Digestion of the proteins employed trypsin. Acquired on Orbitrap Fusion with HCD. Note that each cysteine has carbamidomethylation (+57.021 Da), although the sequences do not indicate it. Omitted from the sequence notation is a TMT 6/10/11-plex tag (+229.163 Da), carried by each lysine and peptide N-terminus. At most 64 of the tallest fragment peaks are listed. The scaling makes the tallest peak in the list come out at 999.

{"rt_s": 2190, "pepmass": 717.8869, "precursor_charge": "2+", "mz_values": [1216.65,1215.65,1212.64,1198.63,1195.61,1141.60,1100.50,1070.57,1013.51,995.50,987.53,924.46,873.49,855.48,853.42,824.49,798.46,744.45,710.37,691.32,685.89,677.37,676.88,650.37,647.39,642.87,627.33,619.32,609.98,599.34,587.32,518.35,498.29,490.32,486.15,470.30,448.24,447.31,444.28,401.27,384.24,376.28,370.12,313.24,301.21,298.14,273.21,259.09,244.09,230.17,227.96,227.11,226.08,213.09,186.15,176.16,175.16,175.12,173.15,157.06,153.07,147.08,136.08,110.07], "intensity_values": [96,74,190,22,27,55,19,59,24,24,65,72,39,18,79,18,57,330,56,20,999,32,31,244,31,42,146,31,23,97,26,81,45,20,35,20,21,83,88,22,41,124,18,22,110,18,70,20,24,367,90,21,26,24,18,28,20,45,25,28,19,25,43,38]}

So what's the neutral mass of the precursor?
A neutral mass of 1433.759 Da follows from (m/z − 1.00728) × 2.

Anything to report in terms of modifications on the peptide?
Yes, this peptide carries oxidation on M2.

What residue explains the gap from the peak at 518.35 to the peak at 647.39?
Gap 129.04: glutamate (E), residue mass 129.04.

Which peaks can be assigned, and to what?
y1 +K (376.28); y2 +A (447.31); y3 +A (518.35); y4 +E (647.39); y5 +P (744.45); y6 +E (873.49); y7 +N (987.53); b1 +A (301.21); b2 +M(+15.99) (448.24); b4 +NE (691.32); y6-H2O (855.48); y8-CH4SO (1070.57); b2-CH4SO (384.24); b3-CH4SO (498.29); b4-CH4SO (627.33); b6-CH4SO (853.42); b7-CH4SO (924.46); b8-CH4SO (995.50); a1 (273.21); p-CH4SO 2+ (685.89); PEA internal (298.14); whole tag (230.17)

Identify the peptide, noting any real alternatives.
  AM(+15.99)NEPEAAK, very strong, 99%

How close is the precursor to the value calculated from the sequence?
Calculated m/z: 717.8868; error: +0.2 ppm.

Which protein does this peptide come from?
Dynein axonemal assembly factor 1 homolog (sds22, Q9U3W5), residues 7 to 15.

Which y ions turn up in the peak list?
y1, y2, y3, y4, y5, y6 and y7.